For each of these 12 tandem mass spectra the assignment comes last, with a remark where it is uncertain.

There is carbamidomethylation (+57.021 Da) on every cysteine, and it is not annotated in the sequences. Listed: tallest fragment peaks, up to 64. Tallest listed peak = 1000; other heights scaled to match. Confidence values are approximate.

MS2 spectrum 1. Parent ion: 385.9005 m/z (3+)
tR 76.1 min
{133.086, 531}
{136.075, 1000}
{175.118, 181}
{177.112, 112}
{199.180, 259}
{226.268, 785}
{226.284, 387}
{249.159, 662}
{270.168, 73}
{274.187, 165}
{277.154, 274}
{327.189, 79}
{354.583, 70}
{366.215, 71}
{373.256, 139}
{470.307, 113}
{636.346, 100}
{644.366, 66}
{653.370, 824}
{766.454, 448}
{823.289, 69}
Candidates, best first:
1. LYLINS[-18.0106]PVVR [0.90]
Elemental formula: C55H90N14O13
Protein: isoleucine--tRNA ligase (CHLRE_16g651750v5, A8J9F3)
Identified fragments: {"immonium Y": 136.075, "y1": 175.118, "a2": 249.159, "y5^2": 270.168, "y2": 274.187, "b2": 277.154, "y6^2": 327.189, "y3": 373.256, "y4": 470.307, "y6-17": 636.346, "y6": 653.370, "y7": 766.454}

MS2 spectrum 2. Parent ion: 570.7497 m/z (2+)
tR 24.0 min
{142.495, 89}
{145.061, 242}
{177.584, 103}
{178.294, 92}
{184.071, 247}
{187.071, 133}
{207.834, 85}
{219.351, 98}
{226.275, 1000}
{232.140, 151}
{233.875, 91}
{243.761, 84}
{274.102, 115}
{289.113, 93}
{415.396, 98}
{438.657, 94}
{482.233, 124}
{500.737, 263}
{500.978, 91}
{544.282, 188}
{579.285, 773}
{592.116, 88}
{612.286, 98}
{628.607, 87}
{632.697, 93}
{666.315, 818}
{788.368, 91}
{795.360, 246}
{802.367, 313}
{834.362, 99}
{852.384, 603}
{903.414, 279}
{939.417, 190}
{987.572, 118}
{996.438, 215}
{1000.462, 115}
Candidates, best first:
1. GSGSGQ[+0.9840]SPSYGR [0.99]
Elemental formula: C45H69N15O20
Protein: Hornerin (HRNR, Q86YZ3)
Identified fragments: {"b2": 145.061, "b3-18": 184.071, "internal GQ[+0.9840]": 187.071, "y2": 232.140, "internal SGQ[+0.9840]": 274.102, "b4": 289.113, "y4": 482.233, "y5": 579.285, "y6": 666.315, "y7": 795.360, "y8-18": 834.362, "y8": 852.384, "y9": 939.417, "y10": 996.438}

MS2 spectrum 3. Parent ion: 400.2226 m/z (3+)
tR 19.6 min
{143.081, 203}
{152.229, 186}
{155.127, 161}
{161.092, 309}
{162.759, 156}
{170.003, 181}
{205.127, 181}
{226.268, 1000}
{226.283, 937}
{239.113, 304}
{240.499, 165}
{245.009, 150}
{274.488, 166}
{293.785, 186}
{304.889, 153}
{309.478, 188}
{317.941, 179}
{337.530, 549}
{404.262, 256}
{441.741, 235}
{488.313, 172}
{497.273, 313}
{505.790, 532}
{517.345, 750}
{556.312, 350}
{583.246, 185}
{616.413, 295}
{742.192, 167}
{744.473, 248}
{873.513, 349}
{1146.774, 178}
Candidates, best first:
1. STHEQVLRTK [0.99]
Elemental formula: C50H87N17O17
Protein: Keratin, type I cytoskeletal 14 (KRT14, P02533)
Identified fragments: {"a2": 161.092, "y8^3": 337.530, "y3": 404.262, "y8-17^2": 497.273, "y8^2": 505.790, "y4": 517.345, "y9^2": 556.312, "b5": 583.246, "y5": 616.413, "y6": 744.473, "y7": 873.513}

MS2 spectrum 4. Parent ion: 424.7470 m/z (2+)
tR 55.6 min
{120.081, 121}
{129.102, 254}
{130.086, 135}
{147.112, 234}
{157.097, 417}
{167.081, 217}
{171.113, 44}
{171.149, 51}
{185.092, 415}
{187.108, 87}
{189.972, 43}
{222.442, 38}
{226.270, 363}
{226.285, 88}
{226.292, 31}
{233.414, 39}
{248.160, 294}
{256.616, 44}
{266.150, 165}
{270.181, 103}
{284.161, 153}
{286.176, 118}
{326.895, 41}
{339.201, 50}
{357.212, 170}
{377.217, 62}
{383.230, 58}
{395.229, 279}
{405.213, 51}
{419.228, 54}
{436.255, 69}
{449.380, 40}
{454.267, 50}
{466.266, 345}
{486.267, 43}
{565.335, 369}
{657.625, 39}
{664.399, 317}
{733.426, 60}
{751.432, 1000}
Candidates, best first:
1. PSVVAFTK [0.99]
Elemental formula: C40H65N9O11
Identified fragments: {"immonium F": 120.081, "y1-18": 129.102, "y1-17": 130.086, "y1": 147.112, "a2": 157.097, "b2-18": 167.081, "internal VA": 171.113, "b2": 185.092, "internal SV": 187.108, "y2": 248.160, "b3-18": 266.150, "internal VVA": 270.181, "b3": 284.161, "internal SVV": 286.176, "internal SVVA": 357.212, "y3-18": 377.217, "b4": 383.230, "y3": 395.229, "internal VAFT": 419.228, "b5-18": 436.255, "b5": 454.267, "y4": 466.266, "y5": 565.335, "y6": 664.399, "y7-18": 733.426, "y7": 751.432}

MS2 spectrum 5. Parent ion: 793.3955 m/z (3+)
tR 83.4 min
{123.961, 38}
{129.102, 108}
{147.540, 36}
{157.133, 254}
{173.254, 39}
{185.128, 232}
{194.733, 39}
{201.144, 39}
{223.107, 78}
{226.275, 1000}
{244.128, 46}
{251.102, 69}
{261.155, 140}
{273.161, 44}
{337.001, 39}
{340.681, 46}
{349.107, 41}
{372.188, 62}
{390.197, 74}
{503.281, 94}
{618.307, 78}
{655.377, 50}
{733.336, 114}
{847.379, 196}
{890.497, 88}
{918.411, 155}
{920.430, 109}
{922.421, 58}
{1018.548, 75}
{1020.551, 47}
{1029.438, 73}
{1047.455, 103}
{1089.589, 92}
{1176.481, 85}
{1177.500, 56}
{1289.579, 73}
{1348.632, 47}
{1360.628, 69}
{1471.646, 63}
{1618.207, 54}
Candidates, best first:
1. LASYLDKVQALEEANN[+0.9840]DLENK [0.95]
Elemental formula: C102H164N26O39
Protein: Keratin, type I cytoskeletal 9 (KRT9, P35527)
Identified fragments: {"y1-18": 129.102, "a2": 157.133, "b2": 185.128, "internal SY-28": 223.107, "y2-17": 244.128, "internal SY": 251.102, "y2": 261.155, "y3-18": 372.188, "y3": 390.197, "y4": 503.281, "y5": 618.307, "y6": 733.336, "y7": 847.379, "b8": 890.497, "y8": 918.411, "b9": 1018.548, "y9-18": 1029.438, "y9": 1047.455, "b10": 1089.589, "y11": 1289.579, "y12": 1360.628, "y13-17": 1471.646}

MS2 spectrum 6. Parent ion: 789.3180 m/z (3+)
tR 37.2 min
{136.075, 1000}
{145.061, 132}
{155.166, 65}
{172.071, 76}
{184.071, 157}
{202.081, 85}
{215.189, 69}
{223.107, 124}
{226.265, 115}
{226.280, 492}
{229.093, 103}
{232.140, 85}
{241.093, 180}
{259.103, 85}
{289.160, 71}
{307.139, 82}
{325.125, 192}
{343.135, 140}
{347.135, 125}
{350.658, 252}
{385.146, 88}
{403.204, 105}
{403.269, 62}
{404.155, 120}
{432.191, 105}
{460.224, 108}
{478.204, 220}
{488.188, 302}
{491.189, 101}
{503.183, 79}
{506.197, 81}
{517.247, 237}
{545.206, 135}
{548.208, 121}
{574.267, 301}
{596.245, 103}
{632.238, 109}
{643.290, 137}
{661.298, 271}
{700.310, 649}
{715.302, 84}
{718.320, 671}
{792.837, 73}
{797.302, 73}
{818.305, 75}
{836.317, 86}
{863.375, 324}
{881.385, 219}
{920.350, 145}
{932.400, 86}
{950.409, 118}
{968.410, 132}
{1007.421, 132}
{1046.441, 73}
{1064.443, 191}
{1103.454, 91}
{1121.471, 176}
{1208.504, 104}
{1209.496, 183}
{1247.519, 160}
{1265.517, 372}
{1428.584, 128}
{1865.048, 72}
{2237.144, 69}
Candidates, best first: unidentified

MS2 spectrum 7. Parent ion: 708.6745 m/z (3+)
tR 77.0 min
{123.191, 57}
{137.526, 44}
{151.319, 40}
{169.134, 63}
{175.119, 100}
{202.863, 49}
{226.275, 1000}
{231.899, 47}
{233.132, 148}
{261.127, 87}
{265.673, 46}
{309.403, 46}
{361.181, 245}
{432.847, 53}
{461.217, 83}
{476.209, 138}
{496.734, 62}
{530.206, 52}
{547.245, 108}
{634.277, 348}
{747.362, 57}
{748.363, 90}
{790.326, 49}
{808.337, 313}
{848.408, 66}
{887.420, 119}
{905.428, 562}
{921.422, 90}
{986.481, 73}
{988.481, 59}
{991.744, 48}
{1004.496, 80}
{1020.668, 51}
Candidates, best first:
1. M[+15.9949]ISTTEEIAQVGTISAN[+0.9840]GER [0.99]
Elemental formula: C86H146N24O36S
Protein: Mitochondrial chaperonin 60 (cpn60C, I2FKQ9)
Identified fragments: {"y1": 175.119, "a2": 233.132, "b2": 261.127, "y3": 361.181, "y4": 476.209, "y5": 547.245, "y6": 634.277, "y7": 747.362, "b7-18": 790.326, "b7": 808.337, "y8": 848.408, "y9-18": 887.420, "y9": 905.428, "b8": 921.422, "y10-18": 986.481, "y10": 1004.496}

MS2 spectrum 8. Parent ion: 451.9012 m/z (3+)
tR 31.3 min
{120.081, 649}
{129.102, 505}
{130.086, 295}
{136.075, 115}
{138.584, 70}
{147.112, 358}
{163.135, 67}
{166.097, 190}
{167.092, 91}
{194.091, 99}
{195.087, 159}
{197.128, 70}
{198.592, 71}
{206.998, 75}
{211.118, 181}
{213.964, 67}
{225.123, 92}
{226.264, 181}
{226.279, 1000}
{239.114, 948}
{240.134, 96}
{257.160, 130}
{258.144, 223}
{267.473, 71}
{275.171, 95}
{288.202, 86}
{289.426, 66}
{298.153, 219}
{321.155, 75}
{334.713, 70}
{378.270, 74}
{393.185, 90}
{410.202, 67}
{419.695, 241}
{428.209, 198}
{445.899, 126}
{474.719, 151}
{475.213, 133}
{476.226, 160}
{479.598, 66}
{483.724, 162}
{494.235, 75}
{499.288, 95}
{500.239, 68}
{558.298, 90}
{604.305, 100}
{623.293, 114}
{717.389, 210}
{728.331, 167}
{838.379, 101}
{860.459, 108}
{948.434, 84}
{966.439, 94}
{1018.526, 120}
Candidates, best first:
1. HTPGTFT[-18.0106]NQIQK [0.85]
Elemental formula: C60H92N18O18
Protein: Small ribosomal subunit protein uS2 (CHLREDRAFT_126059, A8IB25)
Identified fragments: {"immonium F": 120.081, "y1-18": 129.102, "y1-17": 130.086, "y1": 147.112, "a2": 211.118, "b2": 239.114, "y2-18": 257.160, "y2-17": 258.144, "y2": 275.171, "b6^2": 321.155, "b4": 393.185, "b8^2": 419.695, "p-18^3": 445.899, "b9-18^2": 474.719, "b9-17^2": 475.213, "b5-18": 476.226, "b9^2": 483.724, "b5": 494.235, "y4-17": 499.288, "y10^2": 558.298, "b6-18": 623.293, "b8": 838.379, "y7": 860.459, "b9-18": 948.434, "b9": 966.439, "y9": 1018.526}

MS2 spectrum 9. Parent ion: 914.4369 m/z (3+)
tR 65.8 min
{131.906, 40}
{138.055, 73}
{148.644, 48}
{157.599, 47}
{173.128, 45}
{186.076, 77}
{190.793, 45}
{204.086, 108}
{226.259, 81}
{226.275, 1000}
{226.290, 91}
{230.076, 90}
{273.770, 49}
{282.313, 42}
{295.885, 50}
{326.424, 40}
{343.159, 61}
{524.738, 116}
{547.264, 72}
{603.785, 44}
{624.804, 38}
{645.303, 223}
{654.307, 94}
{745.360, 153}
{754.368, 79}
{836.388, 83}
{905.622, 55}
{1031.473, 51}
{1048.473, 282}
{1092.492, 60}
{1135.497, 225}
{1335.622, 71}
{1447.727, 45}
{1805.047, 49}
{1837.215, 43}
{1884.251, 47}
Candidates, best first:
1. NN[+0.9840]LVGHHGYVNTVTVSPDGSLCASGGK [0.50]
2. N[+0.9840]NLVGHHGYVNTVTVSPDGSLCASGGK [0.40]
Same sequence; the site is what is uncertain.
Protein: Small ribosomal subunit protein RACK1 (GBLP, P25387)
Identified fragments under the best match: {"b2": 230.076, "b3": 343.159, "y11^2": 524.738, "b11^2": 603.785, "b12-18^2": 645.303, "b12^2": 654.307, "b14-18^2": 745.360, "b14^2": 754.368, "y9": 836.388, "y11": 1048.473, "y12": 1135.497, "y14": 1335.622}

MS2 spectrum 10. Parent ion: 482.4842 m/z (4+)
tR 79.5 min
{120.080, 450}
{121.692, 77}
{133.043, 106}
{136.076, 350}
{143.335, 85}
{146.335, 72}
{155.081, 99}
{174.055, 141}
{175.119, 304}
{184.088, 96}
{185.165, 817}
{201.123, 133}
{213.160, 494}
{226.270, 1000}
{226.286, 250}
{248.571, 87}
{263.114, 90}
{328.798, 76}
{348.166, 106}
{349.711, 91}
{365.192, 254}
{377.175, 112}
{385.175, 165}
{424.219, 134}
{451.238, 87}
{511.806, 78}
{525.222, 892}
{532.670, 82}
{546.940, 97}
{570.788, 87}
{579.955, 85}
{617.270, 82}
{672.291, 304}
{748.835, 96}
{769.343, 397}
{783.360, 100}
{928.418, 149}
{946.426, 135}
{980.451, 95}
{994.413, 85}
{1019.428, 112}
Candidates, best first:
1. LVEAGSLTHSYPFCW[+3.9949]R [0.40]
Identified fragments: {"immonium F": 120.080, "immonium C(cam)": 133.043, "immonium Y": 136.076, "y1": 175.119, "a2": 185.165, "internal SL": 201.123, "b2": 213.160, "y3^2": 263.114, "y2-17": 348.166, "y2": 365.192, "y5^2": 385.175, "y3": 525.222, "b11-18^2": 570.788, "y4": 672.291, "y12-18^2": 748.835, "y5": 769.343}

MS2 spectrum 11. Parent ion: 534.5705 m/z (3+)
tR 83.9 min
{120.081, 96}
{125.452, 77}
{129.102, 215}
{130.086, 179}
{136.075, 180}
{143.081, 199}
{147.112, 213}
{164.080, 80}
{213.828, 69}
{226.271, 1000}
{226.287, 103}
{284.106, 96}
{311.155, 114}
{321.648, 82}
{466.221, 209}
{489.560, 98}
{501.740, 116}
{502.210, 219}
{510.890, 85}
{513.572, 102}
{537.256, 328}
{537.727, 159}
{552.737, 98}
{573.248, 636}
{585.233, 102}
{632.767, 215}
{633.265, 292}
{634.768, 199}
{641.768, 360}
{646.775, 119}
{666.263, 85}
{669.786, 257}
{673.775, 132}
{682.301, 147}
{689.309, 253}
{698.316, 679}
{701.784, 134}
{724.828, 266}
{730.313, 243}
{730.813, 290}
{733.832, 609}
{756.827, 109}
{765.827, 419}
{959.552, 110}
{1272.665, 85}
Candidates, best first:
1. AALLNQYFADM[+15.9949]YK + a calcium ion in place of two protons (+37.947 Da) (site open) [0.40]
Identified fragments: {"immonium F": 120.081, "y1-18": 129.102, "y1-17": 130.086, "immonium Y": 136.075, "b2": 143.081, "y1": 147.112, "y12^3": 510.890, "y10^2": 673.775, "y11-64^2": 698.316, "y11^2": 730.313, "y11^2 isotope": 730.813, "y12-64^2": 733.832, "y12-18^2": 756.827, "y12^2": 765.827}

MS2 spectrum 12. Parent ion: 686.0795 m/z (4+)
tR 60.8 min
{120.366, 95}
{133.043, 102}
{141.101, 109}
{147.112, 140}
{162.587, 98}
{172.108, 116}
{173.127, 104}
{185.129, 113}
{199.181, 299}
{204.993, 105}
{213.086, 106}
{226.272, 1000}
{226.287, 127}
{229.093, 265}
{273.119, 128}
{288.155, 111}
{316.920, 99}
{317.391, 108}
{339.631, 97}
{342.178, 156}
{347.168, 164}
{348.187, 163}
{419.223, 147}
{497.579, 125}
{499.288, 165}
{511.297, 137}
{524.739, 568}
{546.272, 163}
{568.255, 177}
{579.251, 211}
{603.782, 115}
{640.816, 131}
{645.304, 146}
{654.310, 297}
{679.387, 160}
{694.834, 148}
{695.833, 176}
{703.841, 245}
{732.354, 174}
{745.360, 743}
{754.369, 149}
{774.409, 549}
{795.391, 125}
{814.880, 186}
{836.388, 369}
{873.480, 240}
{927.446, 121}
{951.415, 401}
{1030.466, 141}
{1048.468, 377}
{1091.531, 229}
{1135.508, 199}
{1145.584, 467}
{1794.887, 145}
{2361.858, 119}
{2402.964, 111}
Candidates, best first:
1. NNLVGHHGYVN[+0.9840]TVTVSPDGSLCASGGK [0.98]
Elemental formula: C115H181N35O41S
Protein: Small ribosomal subunit protein RACK1 (GBLP, P25387)
Identified fragments: {"immonium C(cam)": 133.043, "y1": 147.112, "internal PD": 213.086, "b2": 229.093, "internal ASGG": 273.119, "internal TVS": 288.155, "b3": 342.178, "y4": 348.187, "y5": 419.223, "y11^2": 524.739, "b10^2": 546.272, "y12^2": 568.255, "y6": 579.251, "b11^2": 603.782, "b12-18^2": 645.304, "b12^2": 654.310, "b13-18^2": 694.834, "b13^2": 703.841, "b14-18^2": 745.360, "b14^2": 754.369, "b15-17^2": 795.391, "y9": 836.388, "y10": 951.415, "y11-18": 1030.466, "y11": 1048.468, "b10": 1091.531, "y12": 1135.508}

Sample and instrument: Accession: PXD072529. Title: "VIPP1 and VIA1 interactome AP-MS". The study covers Synechocystis sp. PCC 6803 and Chlamydomonas reinhardtii. Sample details: extract: co-immunoprecipitation eluate, in-gel trypsin digest. The digesting enzyme was trypsin. The fragments were produced by HCD.